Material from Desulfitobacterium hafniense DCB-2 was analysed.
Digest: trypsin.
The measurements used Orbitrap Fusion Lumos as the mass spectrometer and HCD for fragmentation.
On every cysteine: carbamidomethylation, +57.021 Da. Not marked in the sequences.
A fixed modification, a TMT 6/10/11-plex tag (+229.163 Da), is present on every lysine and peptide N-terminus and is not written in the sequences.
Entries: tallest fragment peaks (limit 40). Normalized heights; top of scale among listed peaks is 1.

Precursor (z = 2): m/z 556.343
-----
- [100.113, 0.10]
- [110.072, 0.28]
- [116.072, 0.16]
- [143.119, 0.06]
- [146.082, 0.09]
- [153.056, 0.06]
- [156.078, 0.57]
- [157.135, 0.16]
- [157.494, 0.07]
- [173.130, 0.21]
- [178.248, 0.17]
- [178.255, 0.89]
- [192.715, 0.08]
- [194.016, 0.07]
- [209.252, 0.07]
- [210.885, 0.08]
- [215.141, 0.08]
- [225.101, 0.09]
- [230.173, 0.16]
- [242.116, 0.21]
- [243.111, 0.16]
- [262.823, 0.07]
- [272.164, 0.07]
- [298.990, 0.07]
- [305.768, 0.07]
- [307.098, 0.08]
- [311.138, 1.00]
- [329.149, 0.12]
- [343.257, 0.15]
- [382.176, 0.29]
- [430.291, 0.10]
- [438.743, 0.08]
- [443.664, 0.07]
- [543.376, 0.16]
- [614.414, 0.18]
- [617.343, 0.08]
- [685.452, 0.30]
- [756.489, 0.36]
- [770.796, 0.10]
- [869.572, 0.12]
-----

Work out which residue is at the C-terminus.
The residue is histidine (H).

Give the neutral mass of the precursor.
The expression (m/z − 1.00728) × 2 evaluates to 1110.671 Da.

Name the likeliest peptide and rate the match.
1. LSIAAALSH (secure)

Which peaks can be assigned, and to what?
y1 +H (156.078); y2 +S (243.111); b1 +L (343.257); b2 +S (430.291); b3 +I (543.376); b4 +A (614.414); b5 +A (685.452); b6 +A (756.489); b7 +L (869.572); y2-H2O (225.101); int. SIA (272.164); Imm-H (110.072); intact tag (230.173)

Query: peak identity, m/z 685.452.
What appears at m/z 685.452 is b5, namely the first 5 residues (LSIAA), charge 1+.

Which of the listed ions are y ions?
y1 and y2.